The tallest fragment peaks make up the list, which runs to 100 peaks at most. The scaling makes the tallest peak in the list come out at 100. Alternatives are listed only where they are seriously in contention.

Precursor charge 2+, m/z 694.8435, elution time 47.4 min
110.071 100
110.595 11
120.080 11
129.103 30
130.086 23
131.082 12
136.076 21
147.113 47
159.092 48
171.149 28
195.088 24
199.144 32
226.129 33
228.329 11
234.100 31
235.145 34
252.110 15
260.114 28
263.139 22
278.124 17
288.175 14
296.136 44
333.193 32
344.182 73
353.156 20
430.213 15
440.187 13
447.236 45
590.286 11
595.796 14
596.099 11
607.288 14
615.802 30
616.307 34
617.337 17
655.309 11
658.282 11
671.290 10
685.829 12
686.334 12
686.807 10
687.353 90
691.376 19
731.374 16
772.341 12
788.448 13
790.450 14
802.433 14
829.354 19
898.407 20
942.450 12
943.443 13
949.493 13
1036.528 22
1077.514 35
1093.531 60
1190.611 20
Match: GTHGSFANGINWK
Estimated probability: 0.99
Could also be: n/a
Mods: none; Elemental formula: C62H89N19O18; Monoisotopic mass: 1387.6633 Da; Bond coverage: 11 of 12; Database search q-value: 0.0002; Species: Homo sapiens; Order taken from the database: G1-T2
Annotation: 147.113 y1+ | 333.193 y2+ | 447.236 y3+ | 617.337 y5+ | 731.374 y6+ | 802.433 y7+ | 949.493 y8+ | 1036.528 y9+ | 1093.531 y10+ | 615.802 y11++ | 296.136 b3+ | 353.156 b4+ | 440.187 b5+ | 658.282 b7+ | 772.341 b8+ | 829.354 b9+ | 942.450 b10+ | 129.103 y1-H2O+ | 130.086 y1-NH3+ | 430.213 y3-NH3+ | 607.288 y11-NH3++ | 278.124 b3-H2O+ | 131.082 a2+ | 685.829 p-H2O++ | 686.334 p-NH3++ | 195.088 internal HG | 110.071 imm. H | 120.080 imm. F | 159.092 imm. W | 616.307 y11++ isotope

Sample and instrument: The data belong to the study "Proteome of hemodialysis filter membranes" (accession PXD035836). Material from Homo sapiens was analysed. Dialyzers rinsed with saline, adsorbed proteins eluted with chaotropic buffer; SP3 digestion with trypsin/LysC, peptide desalting; nanoLC C18 reversed phase, label-free DDA on Orbitrap Fusion Lumos or Orbitrap Exploris 480 with FAIMS (-40/-60 V), technical duplicates. The digestion used trypsin. Precursor fragmentation: HCD.